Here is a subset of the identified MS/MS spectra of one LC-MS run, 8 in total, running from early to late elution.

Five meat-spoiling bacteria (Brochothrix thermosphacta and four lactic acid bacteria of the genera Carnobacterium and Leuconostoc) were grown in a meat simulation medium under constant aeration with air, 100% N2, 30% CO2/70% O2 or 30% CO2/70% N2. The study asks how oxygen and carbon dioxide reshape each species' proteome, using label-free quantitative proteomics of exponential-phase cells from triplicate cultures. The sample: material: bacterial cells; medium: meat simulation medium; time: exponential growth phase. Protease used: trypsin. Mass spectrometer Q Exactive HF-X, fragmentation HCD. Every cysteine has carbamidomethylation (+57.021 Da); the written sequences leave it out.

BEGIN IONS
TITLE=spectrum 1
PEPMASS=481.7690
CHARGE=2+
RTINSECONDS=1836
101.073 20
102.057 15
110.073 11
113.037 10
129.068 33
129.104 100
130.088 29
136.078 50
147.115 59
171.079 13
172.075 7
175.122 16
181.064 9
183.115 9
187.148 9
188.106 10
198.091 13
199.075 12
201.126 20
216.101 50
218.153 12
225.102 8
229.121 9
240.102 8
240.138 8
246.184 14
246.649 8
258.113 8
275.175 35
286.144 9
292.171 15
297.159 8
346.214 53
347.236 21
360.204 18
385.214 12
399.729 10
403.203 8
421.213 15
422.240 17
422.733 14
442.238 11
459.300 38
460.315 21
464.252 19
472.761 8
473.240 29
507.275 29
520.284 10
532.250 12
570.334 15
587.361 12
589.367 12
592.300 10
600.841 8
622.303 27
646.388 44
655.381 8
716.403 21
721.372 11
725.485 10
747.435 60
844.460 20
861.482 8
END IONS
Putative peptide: TNTGELTVK, probability 99%
Share of listed intensity explained: 42%; Cleavages seen: 8 of 8; Residues the ladder does not order: none
Interpreted peaks: 147.12 = y1; 246.18 = y2; 347.24 = y3; 460.32 = y4; 589.37 = y5; 646.39 = y6; 747.44 = y7; 861.48 = y8; 216.10 = b2; 129.10 = y1-H2O; 130.09 = y1-NH3; 844.46 = y8-NH3; 422.24 = y8-H2O(2+); 422.73 = y8-NH3(2+); 198.09 = b2-H2O; 199.08 = b2-NH3; 188.11 = a2; 472.76 = precursor-H2O(2+); 102.06 = E immonium
Likely co-fragmented peptide: QNVDFGQR, 2+, precursor 482.24. Ions: 175.12 = y1; 360.20 = y3; 507.28 = y4; 622.30 = y5; 721.37 = y6

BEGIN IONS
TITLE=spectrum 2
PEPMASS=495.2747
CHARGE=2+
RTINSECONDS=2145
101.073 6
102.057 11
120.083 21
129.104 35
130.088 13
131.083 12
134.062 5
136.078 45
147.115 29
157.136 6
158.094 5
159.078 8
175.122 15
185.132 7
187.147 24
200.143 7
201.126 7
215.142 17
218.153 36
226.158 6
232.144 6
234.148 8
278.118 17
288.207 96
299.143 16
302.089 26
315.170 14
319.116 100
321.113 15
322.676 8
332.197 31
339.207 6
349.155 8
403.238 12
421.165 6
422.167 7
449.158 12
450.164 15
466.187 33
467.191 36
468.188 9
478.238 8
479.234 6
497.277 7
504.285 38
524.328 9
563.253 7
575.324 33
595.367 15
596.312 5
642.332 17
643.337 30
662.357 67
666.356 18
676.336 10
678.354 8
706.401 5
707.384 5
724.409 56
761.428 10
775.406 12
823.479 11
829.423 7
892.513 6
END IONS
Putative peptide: TLVIESDGR, probability 90%
Share of listed intensity explained: 9%; Cleavages seen: 5 of 8; Residues the ladder does not order: T1-L2, E5-D7
Interpreted peaks: 175.12 = y1; 232.14 = y2; 563.25 = y5; 676.34 = y6; 775.41 = y7; 215.14 = b2; 158.09 = y1-NH3; 187.15 = a2; 102.06 = E immonium

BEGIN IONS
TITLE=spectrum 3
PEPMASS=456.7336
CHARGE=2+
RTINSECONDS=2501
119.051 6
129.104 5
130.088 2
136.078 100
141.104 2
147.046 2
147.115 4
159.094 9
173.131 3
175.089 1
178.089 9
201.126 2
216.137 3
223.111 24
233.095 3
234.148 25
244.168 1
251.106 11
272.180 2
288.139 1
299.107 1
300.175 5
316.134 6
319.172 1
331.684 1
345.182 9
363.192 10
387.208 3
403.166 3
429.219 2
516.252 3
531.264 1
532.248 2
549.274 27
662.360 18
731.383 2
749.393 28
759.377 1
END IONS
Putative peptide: YSIWESK, probability 99%
Share of listed intensity explained: 93%; Cleavages seen: 6 of 6; Residues the ladder does not order: none
Interpreted peaks: 147.12 = y1; 234.15 = y2; 363.19 = y3; 549.27 = y4; 662.36 = y5; 331.68 = y5(2+); 749.39 = y6; 251.11 = b2; 129.10 = y1-H2O; 130.09 = y1-NH3; 216.14 = y2-H2O; 345.18 = y3-H2O; 531.26 = y4-H2O; 532.25 = y4-NH3; 731.38 = y6-H2O; 233.10 = b2-H2O; 223.11 = a2; 173.13 = internal SI-CO; 201.13 = internal SI; 272.18 = internal IW-CO; 288.14 = internal WE-CO; 300.18 = internal IW; 316.13 = internal WE; 387.21 = internal SIW; 403.17 = internal WES; 429.22 = internal IWE; 516.25 = internal SIWE; 136.08 = Y immonium; 159.09 = W immonium

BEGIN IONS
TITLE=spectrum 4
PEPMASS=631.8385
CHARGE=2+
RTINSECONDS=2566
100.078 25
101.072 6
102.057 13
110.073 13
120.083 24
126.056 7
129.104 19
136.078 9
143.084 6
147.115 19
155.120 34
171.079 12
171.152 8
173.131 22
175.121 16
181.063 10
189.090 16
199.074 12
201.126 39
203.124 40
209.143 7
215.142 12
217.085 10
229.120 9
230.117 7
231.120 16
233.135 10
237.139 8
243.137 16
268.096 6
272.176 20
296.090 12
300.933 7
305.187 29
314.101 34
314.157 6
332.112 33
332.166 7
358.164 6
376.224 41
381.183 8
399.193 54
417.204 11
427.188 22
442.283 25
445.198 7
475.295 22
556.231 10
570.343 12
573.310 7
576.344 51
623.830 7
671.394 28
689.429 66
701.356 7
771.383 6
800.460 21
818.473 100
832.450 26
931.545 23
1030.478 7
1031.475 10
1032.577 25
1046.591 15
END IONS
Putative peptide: ESDIELTVAGTK, probability 99%
Share of listed intensity explained: 54%; Cleavages seen: 9 of 11; Residues the ladder does not order: E1-S2, G10-T11
Interpreted peaks: 147.12 = y1; 305.19 = y3; 376.22 = y4; 475.30 = y5; 576.34 = y6; 689.43 = y7; 818.47 = y8; 1046.59 = y10; 217.09 = b2; 332.11 = b3; 445.20 = b4; 129.10 = y1-H2O; 800.46 = y8-H2O; 199.07 = b2-H2O; 314.10 = b3-H2O; 427.19 = b4-H2O; 556.23 = b5-H2O; 102.06 = a1; 189.09 = a2; 417.20 = a4; 173.13 = internal TV-CO; 201.13 = internal TV; 215.14 = internal LT; 229.12 = internal DI; 230.12 = internal AGT; 243.14 = internal IE; 358.16 = internal DIE

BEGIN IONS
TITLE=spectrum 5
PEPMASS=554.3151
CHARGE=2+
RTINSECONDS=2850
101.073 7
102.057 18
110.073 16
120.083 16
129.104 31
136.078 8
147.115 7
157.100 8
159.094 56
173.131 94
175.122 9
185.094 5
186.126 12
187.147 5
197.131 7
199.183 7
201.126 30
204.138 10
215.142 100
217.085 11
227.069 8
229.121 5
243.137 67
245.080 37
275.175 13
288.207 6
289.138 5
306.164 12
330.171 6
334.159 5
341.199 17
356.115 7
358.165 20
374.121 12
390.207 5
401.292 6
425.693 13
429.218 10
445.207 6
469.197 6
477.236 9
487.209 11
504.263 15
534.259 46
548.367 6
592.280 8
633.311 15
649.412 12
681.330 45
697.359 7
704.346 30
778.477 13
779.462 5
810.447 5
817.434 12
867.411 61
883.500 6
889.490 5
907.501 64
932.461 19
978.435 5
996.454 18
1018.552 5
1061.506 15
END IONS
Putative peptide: TVEETFIIR, probability 99%
Share of listed intensity explained: 23%; Cleavages seen: 7 of 8; Residues the ladder does not order: T1-V2
Interpreted peaks: 175.12 = y1; 288.21 = y2; 401.29 = y3; 548.37 = y4; 649.41 = y5; 907.50 = y7; 201.13 = b2; 330.17 = b3; 889.49 = y7-H2O; 173.13 = a2; 102.06 = E immonium; 120.08 = F immonium
Likely co-fragmented peptide: IEDELEDLAEYHGK, 3+, precursor 554.27. Ions: 147.12 = y1; 204.14 = y2; 243.14 = b2; 341.20 = y3; 358.17 = b3; 487.21 = b4; 504.26 = y4; 633.31 = y5; 704.35 = y6; 817.43 = y7; 932.46 = y8; 1061.51 = y9

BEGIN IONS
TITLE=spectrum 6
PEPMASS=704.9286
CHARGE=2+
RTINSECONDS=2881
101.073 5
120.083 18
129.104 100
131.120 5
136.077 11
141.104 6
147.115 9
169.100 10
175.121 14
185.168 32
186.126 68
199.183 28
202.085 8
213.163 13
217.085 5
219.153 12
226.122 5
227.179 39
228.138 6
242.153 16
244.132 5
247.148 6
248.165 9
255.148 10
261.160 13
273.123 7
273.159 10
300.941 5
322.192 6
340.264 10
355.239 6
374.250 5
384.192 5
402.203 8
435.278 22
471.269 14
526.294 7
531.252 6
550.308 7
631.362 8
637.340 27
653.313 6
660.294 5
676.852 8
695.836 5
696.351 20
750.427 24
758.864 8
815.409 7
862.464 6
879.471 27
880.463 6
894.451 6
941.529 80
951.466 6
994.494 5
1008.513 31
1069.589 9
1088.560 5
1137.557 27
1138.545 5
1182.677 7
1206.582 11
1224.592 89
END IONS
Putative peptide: LILQPNVAANSIR, probability 90%
Share of listed intensity explained: 25%; Cleavages seen: 5 of 12; Residues the ladder does not order: P5-V7, A8-I12
Interpreted peaks: 175.12 = y1; 631.36 = y6; 941.53 = y9; 471.27 = y9(2+); 1069.59 = y10; 1182.68 = y11; 227.18 = b2; 340.26 = b3; 526.29 = y10-H2O(2+); 199.18 = a2; 242.15 = internal VAA; 273.12 = internal ANS; 355.24 = internal ILQ; 101.07 = Q immonium

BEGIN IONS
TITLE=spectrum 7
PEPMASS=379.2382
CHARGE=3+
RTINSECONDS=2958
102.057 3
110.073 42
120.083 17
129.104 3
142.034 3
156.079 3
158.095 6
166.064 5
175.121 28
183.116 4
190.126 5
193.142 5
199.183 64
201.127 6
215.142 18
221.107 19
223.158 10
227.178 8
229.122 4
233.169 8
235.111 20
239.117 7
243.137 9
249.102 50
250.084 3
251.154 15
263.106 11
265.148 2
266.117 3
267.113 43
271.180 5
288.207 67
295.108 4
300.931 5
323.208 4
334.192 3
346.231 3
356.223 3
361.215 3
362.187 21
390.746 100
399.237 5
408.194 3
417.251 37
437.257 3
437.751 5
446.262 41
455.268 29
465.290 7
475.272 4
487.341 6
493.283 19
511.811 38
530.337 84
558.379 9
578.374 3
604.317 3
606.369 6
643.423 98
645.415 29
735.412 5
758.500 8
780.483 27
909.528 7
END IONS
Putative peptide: LIEHLLEIR, probability 99%
Share of listed intensity explained: 79%; Cleavages seen: 8 of 8; Residues the ladder does not order: none
Interpreted peaks: 175.12 = y1; 288.21 = y2; 417.25 = y3; 530.34 = y4; 643.42 = y5; 780.48 = y6; 390.75 = y6(2+); 909.53 = y7; 455.27 = y7(2+); 511.81 = y8(2+); 227.18 = b2; 356.22 = b3; 493.28 = b4; 606.37 = b5; 158.10 = y1-NH3; 271.18 = y2-NH3; 399.24 = y3-H2O; 446.26 = y7-H2O(2+); 475.27 = b4-H2O; 199.18 = a2; 465.29 = a4; 578.37 = a5; 215.14 = internal IE-CO; 223.16 = internal HL-CO; 239.12 = internal EH-CO; 243.14 = internal IE; 249.10 = internal EH-H2O; 251.15 = internal HL; 267.11 = internal EH; 102.06 = E immonium; 110.07 = H immonium

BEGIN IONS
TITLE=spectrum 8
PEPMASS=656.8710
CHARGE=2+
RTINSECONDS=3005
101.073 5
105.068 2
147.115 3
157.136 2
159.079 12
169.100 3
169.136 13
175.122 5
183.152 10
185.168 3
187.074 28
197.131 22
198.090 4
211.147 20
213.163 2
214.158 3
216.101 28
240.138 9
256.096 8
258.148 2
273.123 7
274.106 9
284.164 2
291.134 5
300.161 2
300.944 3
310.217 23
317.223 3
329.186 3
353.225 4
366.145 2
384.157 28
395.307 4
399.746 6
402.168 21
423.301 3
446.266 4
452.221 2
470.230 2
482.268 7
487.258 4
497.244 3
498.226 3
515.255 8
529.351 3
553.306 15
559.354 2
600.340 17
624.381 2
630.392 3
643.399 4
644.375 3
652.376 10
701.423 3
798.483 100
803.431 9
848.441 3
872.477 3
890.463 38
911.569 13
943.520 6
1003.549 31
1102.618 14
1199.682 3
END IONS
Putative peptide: DASQIPAALEAVK, probability 99%
Share of listed intensity explained: 54%; Cleavages seen: 10 of 12; Residues the ladder does not order: D1-A2, A11-V12
Interpreted peaks: 147.12 = y1; 317.22 = y3; 446.27 = y4; 559.35 = y5; 630.39 = y6; 701.42 = y7; 798.48 = y8; 399.75 = y8(2+); 911.57 = y9; 187.07 = b2; 274.11 = b3; 402.17 = b4; 515.26 = b5; 256.10 = b3-H2O; 384.16 = b4-H2O; 497.24 = b5-H2O; 498.23 = b5-NH3; 159.08 = a2; 487.26 = a5; 169.10 = internal PA; 198.09 = internal SQ-H2O; 216.10 = internal SQ; 240.14 = internal PAA; 300.16 = internal EAV; 329.19 = internal SQI; 353.23 = internal IPAA; 482.27 = internal PAALE; 553.31 = internal PAALEA; 101.07 = Q immonium
Likely co-fragmented peptide: LPVISCNGALIR, 2+, precursor 656.89. Ions: 175.12 = y1; 211.15 = b2; 310.22 = b3; 423.30 = b4; 529.35 = y5; 643.40 = y6; 803.43 = y7; 890.46 = y8; 1003.55 = y9; 1102.62 = y10